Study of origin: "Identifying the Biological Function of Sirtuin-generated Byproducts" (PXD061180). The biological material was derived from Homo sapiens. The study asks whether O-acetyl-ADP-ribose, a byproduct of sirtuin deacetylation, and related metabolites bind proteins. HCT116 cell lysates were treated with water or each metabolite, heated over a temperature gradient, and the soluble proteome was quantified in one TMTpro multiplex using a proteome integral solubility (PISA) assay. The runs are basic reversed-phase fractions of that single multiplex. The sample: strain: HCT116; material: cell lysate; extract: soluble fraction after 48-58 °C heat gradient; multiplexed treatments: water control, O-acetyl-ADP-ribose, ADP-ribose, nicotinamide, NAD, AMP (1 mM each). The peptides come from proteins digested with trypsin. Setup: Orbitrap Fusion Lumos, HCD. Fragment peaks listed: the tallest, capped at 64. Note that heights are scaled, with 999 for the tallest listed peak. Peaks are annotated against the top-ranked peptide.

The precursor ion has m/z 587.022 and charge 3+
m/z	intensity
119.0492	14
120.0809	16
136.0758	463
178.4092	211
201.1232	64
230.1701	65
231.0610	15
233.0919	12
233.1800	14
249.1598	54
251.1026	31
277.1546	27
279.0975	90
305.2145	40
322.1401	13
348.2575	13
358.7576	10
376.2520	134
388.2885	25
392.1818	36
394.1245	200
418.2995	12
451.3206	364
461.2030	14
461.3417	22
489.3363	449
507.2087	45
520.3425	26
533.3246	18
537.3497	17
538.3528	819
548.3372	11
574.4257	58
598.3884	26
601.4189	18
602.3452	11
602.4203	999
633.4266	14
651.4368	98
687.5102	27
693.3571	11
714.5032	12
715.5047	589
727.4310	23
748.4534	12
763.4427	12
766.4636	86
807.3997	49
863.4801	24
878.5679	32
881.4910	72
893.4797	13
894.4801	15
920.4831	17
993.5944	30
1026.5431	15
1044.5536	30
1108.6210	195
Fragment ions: 451.32: y1 +K(+304.21), 538.35: y2 +S, 651.44: y3 +L, 766.46: y4 +D, 881.49: y5 +D, 1044.55: y6 +Y, 376.25: b1 +(+304.21)-A, 489.34: b2 +L, 602.42: b3 +I, 715.50: b4 +I, 878.57: b5 +Y, 993.59: b6 +D, 1108.62: b7 +D, 520.34: y2-H2O, 633.43: y3-H2O, 748.45: y4-H2O, 863.48: y5-H2O, 1026.54: y6-H2O, 348.26: a1, 461.34: a2, 574.43: a3, 687.51: a4, 201.12: internal LS, 231.06: internal DD, 249.16: internal IY-CO, 251.10: internal YD-CO, 277.15: internal IY, 279.10: internal YD, 392.18: internal IYD, 394.12: internal YDD, 507.21: internal IYDD, 136.08: Y immonium, 305.21: whole tag
Top candidate: (+304.21)-ALIIYDDLSK(+304.21)
Certainty: confident
Alternatives: none found
Mods: a TMTpro tag on the N-terminus and a TMTpro tag on K10 | Calculated mass: 1758.0424 Da | Share of listed intensity explained: 89% | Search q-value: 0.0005 | Protein match: ATP synthase F(1) complex subunit alpha, mitochondrial (ATP5F1A, P25705) | Species: Homo sapiens